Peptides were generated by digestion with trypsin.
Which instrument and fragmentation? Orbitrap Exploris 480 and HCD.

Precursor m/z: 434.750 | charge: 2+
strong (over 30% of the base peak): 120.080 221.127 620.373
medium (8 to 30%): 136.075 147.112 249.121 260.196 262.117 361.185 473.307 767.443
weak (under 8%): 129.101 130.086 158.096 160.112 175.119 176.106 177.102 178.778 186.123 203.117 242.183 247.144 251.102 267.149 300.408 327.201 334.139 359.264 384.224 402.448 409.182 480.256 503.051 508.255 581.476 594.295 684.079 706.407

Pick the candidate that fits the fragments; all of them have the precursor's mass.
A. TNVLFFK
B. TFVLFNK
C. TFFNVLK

C: TFFNVLK.

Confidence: very strong, 99%
Matched peaks: {"a2": 221.127, "y5": 620.373, "F immonium": 120.080, "internal FNV": 361.185, "internal FN": 262.117, "y2": 260.196, "b2": 249.121, "y1": 147.112, "y6": 767.443, "y4": 473.307, "y1-H2O": 129.101, "y3": 359.264, "y1-NH3": 130.086, "internal FFN": 409.182, "internal FFNV": 508.255, "y6++": 384.224, "internal NVL": 327.201}